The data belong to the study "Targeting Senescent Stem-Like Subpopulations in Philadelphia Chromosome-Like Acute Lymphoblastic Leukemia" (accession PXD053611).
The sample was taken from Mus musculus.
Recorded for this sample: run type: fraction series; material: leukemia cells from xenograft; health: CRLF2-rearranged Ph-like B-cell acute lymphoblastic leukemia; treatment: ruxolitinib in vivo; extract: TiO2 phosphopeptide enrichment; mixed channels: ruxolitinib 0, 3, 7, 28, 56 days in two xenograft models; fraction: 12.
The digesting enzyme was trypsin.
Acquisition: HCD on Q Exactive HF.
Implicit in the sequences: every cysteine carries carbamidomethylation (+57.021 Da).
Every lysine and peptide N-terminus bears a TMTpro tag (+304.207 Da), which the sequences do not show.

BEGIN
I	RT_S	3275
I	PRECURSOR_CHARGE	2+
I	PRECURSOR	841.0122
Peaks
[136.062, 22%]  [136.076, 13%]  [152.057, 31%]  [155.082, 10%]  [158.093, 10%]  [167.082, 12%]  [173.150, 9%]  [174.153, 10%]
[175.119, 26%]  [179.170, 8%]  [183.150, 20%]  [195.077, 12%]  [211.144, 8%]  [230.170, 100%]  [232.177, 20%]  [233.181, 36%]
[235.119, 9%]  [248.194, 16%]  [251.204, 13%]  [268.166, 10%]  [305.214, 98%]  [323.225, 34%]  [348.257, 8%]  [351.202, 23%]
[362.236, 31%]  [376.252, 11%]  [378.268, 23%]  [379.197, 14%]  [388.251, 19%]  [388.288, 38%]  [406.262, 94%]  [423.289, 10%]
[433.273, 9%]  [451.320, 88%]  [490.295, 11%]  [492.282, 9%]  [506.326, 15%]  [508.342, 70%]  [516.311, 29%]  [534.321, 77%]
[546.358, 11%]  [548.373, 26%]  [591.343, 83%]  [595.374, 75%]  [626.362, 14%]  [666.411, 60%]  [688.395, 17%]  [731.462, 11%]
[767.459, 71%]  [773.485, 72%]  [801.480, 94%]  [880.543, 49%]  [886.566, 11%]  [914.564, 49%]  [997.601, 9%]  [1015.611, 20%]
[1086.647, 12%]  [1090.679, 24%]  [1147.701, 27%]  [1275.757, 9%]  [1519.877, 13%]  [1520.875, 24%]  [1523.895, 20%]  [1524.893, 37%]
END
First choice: TQGPILTASGK
ID confidence: 99%
Mods: only the fixed ones
Precursor error: +1.9 ppm
Bond coverage: 10 of 10
Protein match: Spermatid perinuclear RNA-binding protein (Strbp, Q91WM1)
Species: Mus musculus
Peak labels: internal-GP = 155.082, internal-PI-CO = 183.150, internal-PI = 211.144, internal-GPI = 268.166, whole tag = 305.214, a1 = 378.268, b1 = 406.262, y1 = 451.320, a2 = 506.326, y2 = 508.342, b2-H2O = 516.311, b2 = 534.321, b3 = 591.343, y3 = 595.374, y4 = 666.411, b4 = 688.395, y5 = 767.459, a5 = 773.485, b5 = 801.480, y6 = 880.543, a6 = 886.566, b6 = 914.564, b7-H2O = 997.601, b7 = 1015.611, b8 = 1086.647, y8 = 1090.679, y9 = 1147.701, y10 = 1275.757